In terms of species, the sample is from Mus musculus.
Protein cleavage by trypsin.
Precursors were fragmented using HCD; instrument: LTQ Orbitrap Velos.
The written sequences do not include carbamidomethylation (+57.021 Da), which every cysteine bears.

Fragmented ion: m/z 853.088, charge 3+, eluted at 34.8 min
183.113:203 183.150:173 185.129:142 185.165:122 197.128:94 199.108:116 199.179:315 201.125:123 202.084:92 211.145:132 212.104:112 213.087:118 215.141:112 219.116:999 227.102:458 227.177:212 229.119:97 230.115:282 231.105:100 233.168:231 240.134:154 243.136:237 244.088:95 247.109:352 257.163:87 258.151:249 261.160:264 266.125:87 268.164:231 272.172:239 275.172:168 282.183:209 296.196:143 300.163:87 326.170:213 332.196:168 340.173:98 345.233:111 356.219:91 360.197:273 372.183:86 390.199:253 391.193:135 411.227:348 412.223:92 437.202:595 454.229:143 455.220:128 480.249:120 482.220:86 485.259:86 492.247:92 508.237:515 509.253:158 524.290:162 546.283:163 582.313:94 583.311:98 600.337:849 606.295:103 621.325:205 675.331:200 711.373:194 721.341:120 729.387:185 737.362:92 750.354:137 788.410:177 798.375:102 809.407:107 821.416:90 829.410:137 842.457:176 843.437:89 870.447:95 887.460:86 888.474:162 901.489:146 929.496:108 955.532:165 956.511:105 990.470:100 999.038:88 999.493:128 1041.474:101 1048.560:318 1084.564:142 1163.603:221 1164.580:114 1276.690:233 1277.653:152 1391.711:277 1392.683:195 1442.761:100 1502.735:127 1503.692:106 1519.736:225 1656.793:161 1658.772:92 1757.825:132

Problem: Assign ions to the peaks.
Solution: 546.283 -> y4; 675.331 -> y5; 788.410 -> y6; 901.489 -> y7; 1048.560 -> y8; 1163.603 -> y9; 1276.690 -> y10; 1391.711 -> y11; 1519.736 -> y12; 247.109 -> b2; 360.197 -> b3; 1656.793 -> b15; 1502.735 -> y12-NH3; 870.447 -> y14-H2O 2+; 990.470 -> y17-NH3 2+; 183.113 -> b2-CH4SO; 296.196 -> b3-CH4SO; 219.116 -> a2; 332.196 -> a3; 240.134 -> PAA internal; 356.219 -> LIE internal; 485.259 -> LIEE internal; 606.295 -> PAATHQ internal

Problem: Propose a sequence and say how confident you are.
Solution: M(+15.99)VISNPAATHQDIDFLIEEIER, fairly confident

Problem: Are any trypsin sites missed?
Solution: No missed sites.

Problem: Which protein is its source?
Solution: Glutamate decarboxylase 2 (Gad2, P48320), residues 559 to 580.